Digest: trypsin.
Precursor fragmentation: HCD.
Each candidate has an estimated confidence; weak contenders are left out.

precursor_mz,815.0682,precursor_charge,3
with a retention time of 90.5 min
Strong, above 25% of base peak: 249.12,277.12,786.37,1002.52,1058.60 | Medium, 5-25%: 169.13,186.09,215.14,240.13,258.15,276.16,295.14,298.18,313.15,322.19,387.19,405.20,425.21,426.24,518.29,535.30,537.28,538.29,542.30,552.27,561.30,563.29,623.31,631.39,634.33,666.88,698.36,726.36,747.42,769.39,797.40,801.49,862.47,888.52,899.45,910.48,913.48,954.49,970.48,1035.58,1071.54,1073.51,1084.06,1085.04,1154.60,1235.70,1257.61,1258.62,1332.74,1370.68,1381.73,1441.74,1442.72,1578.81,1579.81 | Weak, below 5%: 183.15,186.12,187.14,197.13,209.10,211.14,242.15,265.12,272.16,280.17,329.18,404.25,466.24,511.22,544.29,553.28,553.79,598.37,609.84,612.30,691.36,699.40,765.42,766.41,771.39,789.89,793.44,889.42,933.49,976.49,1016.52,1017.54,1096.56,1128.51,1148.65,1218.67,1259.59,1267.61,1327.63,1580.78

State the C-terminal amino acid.
Lysine (K)

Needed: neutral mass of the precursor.
Applying (m/z − 1.00728) × 3 yields 2442.183 Da.

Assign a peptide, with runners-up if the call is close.
FEYPSQLHALWTALYAFEEK
Certainty: 90%
Runners-up: -

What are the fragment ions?
209.10 int HA
242.15 int QL
249.12 a2
258.15 y2-H2O
276.16 y2
277.12 b2
295.14 int PSQ-H2O
313.15 int PSQ
322.19 int LHA
329.18 int SQL
387.19 y3-H2O
405.20 y3
426.24 int PSQL
511.22 int YAFE
552.27 y4
563.29 int PSQLH
623.31 y5
634.33 int PSQLHA
786.37 y6
789.89 y13(2+)
899.45 y7
910.48 y15(2+)
970.48 y8
1002.52 y17(2+)
1071.54 y9
1073.51 b9
1084.06 y18(2+)
1257.61 y10
1258.62 y10 13C
1370.68 y11
1441.74 y12
1578.81 y13
1579.81 y13 13C

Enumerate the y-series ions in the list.
y2, y3, y4, y5, y6, y7, y8, y9, y10, y11, y12, y13, y15, y17 and y18.

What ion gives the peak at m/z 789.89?
The ion y13(2+) gives the peak at m/z 789.89; it corresponds to the last 13 residues (HALWTALYAFEEK), charge 2+.

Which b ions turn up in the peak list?
b2 and b9.

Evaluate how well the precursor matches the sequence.
theoretical_mz=815.0705; error=-2.8 ppm.